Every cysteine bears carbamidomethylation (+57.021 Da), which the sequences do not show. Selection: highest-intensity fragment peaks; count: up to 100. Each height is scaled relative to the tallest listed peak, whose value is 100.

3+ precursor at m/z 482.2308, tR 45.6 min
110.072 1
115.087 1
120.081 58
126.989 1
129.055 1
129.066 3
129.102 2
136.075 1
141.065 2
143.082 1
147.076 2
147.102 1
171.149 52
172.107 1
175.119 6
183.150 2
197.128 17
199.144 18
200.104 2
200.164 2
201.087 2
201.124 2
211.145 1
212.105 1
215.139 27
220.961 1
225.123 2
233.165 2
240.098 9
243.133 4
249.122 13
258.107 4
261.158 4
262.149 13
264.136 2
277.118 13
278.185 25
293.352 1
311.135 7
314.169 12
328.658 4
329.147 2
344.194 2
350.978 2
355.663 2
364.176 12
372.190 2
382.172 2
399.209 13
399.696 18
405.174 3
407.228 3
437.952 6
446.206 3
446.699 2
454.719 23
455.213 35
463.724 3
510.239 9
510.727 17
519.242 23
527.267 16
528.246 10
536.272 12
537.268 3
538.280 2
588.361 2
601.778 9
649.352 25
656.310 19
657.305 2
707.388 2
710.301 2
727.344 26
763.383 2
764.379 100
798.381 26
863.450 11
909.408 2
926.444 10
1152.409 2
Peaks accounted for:
m/z 175.12: y1 +R
m/z 262.15: y2 +S
m/z 399.21: y3 +H
m/z 527.27: y4 +Q
m/z 264.14: y4 2+
m/z 656.31: y5 +E
m/z 328.66: y5 2+
m/z 727.34: y6 +A
m/z 364.18: y6 2+
m/z 798.38: y7 +A
m/z 399.70: y7 2+
m/z 926.44: y8 +Q
m/z 463.72: y8 2+
m/z 528.25: y9 2+ +E
m/z 601.78: y10 2+ +F
m/z 243.13: b2 +EL
m/z 519.24: b4 +FE
m/z 510.24: y4-NH3
m/z 355.66: y6-NH3 2+
m/z 909.41: y8-NH3
m/z 454.72: y8-H2O 2+
m/z 455.21: y8-NH3 2+
m/z 225.12: b2-H2O
m/z 372.19: b3-H2O
m/z 215.14: a2
m/z 115.09: int. AA-CO
m/z 143.08: int. AA
m/z 172.11: int. QA-CO
m/z 200.10: int. QA
m/z 201.09: int. AE
m/z 233.17: int. LF-CO
m/z 240.10: int. EQ-H2O
m/z 249.12: int. FE-CO
m/z 258.11: int. EQ
m/z 261.16: int. LF
m/z 277.12: int. FE
m/z 311.14: int. EQA-H2O
m/z 329.15: int. EQA
m/z 405.17: int. FEQ
m/z 110.07: H immonium
m/z 120.08: F immonium
First choice: ELFEQAAEQHSR
Confidence: 0.99
Modifications: none
Monoisotopic mass: 1443.6743 Da
Mass error: -2.5 ppm
Protein match: Calcium homeostasis modulator protein 4 (CALHM4, Q5JW98)
Residues: 230-241
Organism: Homo sapiens
Observed mass: 1443.671 Da

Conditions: Species sampled: Homo sapiens. Enzyme used for proteolysis: trypsin. Acquired with HCD fragmentation.